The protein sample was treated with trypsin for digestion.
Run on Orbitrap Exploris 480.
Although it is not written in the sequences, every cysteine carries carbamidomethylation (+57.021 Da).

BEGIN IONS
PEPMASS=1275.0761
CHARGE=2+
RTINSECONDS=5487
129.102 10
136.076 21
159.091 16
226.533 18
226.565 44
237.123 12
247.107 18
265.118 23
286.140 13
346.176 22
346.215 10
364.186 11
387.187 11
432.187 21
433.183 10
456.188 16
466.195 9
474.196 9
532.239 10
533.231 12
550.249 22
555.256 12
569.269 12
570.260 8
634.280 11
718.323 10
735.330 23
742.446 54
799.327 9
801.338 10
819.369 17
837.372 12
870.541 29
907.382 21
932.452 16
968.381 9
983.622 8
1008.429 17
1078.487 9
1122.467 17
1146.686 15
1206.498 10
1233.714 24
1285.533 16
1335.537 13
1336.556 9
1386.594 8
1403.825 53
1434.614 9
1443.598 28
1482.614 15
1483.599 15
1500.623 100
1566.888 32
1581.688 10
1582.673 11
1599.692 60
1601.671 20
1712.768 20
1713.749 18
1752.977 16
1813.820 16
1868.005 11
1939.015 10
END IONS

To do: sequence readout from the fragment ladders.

For precursor m/z 1275.0761 and charge 2+: neutral mass 2548.138 Da.

y ladder as read from the C-terminus, with water plus a proton (19.018) as the base:
y(n) 432.187: +413.169 = residues left unassigned
y(n) 533.231: +101.044 = T
y(n) 634.280: +101.049 = T
y(n) 735.330: +101.050 = T
y(n) 907.382: +172.052 = maybe D + G; order not shown
y(n) 1008.429: +101.047 = T
y(n) 1122.467: +114.038 = N
y(n) 1285.533: +163.066 = Y
y(n) 1386.594: +101.061 = T
y(n) 1443.598: +57.004 = G
y(n) 1500.623: +57.025 = G
y(n) 1599.692: +99.069 = V
y(n) 1712.768: +113.076 = L/I
y(n) 1813.820: +101.052 = T
Delta (MH+ - last y): 735.32 = residues left unassigned

The b series goes from the N-terminus, and its starting value is a proton (1.007):
b2 265.118: +264.111 = maybe T + Y; order not shown
b3 364.186: +99.068 = V
b(n) 550.249: +186.063 = maybe W, or A + D, or E + G; order not shown
b(n) 837.372: +287.123 = maybe M + R, or T + W; order not shown

Joining the ladders at b 550.249 and y 1813.820: 186.08 = W

What the steps support is {264.111}V{186.063}WTLVGGTYNT{172.052}TTT{413.169}; they leave the rest open. L = Leu or Ile.

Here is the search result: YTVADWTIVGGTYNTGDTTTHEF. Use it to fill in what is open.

YT weighs 264.111, for the gap of 264.111.
AD weighs 186.064, for the gap of 186.063.
GD weighs 172.048, for the gap of 172.052.
HEF weighs 413.170, for the gap of 413.169.
Calculated mass 2548.139 Da; observed 2548.138 Da.

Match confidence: very high, 99%
Peak annotations: [(432.187, "y3"), (533.231, "y4"), (634.280, "y5"), (735.330, "y6"), (907.382, "y8"), (1008.429, "y9"), (1122.467, "y10"), (1285.533, "y11"), (1386.594, "y12"), (1443.598, "y13"), (1500.623, "y14"), (1599.692, "y15"), (1712.768, "y16"), (1813.820, "y17"), (265.118, "b2"), (364.186, "b3"), (550.249, "b5"), (837.372, "b7"), (1482.614, "y14-18"), (1483.599, "y14-17"), (1581.688, "y15-18"), (1582.673, "y15-17"), (247.107, "b2-18"), (346.176, "b3-18"), (532.239, "b5-18"), (718.323, "b6-18"), (819.369, "b7-18"), (932.452, "b8-18"), (237.123, "a2"), (286.140, "int(VAD)"), (387.187, "int(TVAD)"), (474.196, "int(ADWT)"), (136.076, "immonium Y"), (159.091, "immonium W")]